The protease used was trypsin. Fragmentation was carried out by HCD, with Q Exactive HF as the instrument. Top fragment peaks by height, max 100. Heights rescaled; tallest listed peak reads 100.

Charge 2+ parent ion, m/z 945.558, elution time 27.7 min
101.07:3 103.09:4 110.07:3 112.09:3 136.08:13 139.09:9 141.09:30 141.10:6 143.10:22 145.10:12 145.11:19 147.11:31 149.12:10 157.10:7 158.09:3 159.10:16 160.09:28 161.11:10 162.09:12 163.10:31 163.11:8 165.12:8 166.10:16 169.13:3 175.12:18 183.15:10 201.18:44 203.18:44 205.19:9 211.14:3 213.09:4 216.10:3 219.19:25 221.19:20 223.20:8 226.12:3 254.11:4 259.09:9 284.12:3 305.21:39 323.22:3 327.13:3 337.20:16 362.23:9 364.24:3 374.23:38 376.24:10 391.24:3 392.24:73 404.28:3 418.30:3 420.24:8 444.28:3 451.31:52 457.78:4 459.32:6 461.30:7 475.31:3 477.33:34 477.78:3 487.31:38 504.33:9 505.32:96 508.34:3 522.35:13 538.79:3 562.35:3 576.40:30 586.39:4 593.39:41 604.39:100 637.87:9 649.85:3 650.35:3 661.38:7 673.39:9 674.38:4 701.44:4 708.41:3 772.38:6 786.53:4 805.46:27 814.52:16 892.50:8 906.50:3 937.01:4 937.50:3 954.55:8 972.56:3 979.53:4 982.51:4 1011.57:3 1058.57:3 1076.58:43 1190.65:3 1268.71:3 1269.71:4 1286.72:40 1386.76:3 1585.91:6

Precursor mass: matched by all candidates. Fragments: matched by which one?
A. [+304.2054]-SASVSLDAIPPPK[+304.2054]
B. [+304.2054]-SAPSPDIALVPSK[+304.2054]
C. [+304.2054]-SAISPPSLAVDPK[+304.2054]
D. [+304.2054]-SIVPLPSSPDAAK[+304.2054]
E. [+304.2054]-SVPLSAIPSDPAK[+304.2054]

D ([+304.2054]-SIVPLPSSPDAAK[+304.2054]). Matched b and y ions per candidate: 2 for A, 2 for B, 2 for C, 15 for D and 4 for E.

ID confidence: 0.99
Peaks accounted for:
  604.39 b3
  505.32 b2
  392.24 b1
  451.31 y1
  1076.58 y8
  593.39 y3
  1286.72 y10
  305.21 cleaved tag
  487.31 b2-H2O
  477.33 a2
  576.40 a3
  805.46 y5
  814.52 b5
  522.35 y2
  183.15 internal PL-CO
  892.50 y6
  586.39 b3-H2O
  1269.71 y10-H2O M+1
  786.53 a5
  701.44 b4
  979.53 y7
  708.41 y4
  211.14 internal PL
  1058.57 y8-H2O
  364.24 a1
  1268.71 y10-H2O
  538.79 y8++